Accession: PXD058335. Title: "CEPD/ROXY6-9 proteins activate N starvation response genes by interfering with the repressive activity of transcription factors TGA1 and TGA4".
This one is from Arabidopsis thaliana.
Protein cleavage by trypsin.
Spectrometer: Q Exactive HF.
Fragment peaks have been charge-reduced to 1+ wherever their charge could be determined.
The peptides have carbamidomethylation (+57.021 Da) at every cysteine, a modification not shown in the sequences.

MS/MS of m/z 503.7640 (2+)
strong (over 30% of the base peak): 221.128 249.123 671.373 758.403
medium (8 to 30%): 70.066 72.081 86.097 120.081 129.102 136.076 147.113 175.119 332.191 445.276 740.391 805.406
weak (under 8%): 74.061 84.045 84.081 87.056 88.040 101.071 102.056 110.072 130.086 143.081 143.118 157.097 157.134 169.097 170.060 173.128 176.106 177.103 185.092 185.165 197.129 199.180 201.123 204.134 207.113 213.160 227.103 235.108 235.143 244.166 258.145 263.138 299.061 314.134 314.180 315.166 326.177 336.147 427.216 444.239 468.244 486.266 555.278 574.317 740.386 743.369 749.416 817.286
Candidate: TFSPELQGK (99%)
Mods: none
Calculated monoisotopic mass: 1005.5131 Da
Mass error: +0.3 ppm
Intensity explained: 75%
Bond coverage: 7 of 8
Measured neutral mass: 1005.513 Da
Fragment assignments:
P immonium 70.066
a1 74.061
E-H2O immonium 84.045
K-NH3 immonium 84.081
L/I immonium 86.097
Q immonium 101.071
E immonium 102.056
F immonium 120.081
y1-H2O 129.102
y1-NH3 130.086
y1 147.113
int. SP-CO 157.097
int. SP 185.092
y2 204.134
int. FS-CO 207.113
a2 221.128
int. PE 227.103
int. FS 235.108
b2 249.123
int. SPE 314.134
y3-H2O 314.180
y3-NH3 315.166
y3 332.191
int. SPEL 427.216
y8-H2O++ 444.239
y4 445.276
int. PELQ 468.244
y5 574.317
y6 671.373
y7-H2O 740.391
y7 758.403